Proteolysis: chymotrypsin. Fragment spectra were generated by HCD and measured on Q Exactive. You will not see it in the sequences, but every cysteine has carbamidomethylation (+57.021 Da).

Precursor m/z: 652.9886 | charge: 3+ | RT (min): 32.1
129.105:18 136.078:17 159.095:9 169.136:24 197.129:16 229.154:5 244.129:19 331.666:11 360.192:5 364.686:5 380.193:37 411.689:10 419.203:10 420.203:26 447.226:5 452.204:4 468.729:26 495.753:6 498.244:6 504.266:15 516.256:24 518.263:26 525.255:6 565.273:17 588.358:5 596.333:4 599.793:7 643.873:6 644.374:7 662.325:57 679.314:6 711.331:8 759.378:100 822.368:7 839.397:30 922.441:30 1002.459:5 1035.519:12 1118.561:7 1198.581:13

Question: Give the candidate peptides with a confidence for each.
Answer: KMQHWQPVYPPPSHPQ (confidence 0.99)

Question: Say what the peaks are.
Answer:
| m/z | ion |
|---|---|
| 197.129 | int PV |
| 244.129 | y2 |
| 331.666 | y6++ |
| 360.192 | int PVY |
| 380.193 | y7++ |
| 411.689 | b6-NH3++ |
| 419.203 | int PPSH |
| 420.203 | b6++ |
| 452.204 | int QHW |
| 468.729 | b7++ |
| 516.256 | int PPPSH |
| 518.263 | b8++ |
| 525.255 | b4 |
| 565.273 | y5 |
| 599.793 | b9++ |
| 662.325 | y6 |
| 759.378 | y7 |
| 822.368 | b6-NH3 |
| 839.397 | b6 |
| 922.441 | y8 |
| 1035.519 | b8 |
| 1118.561 | y10 |
| 1198.581 | b9 |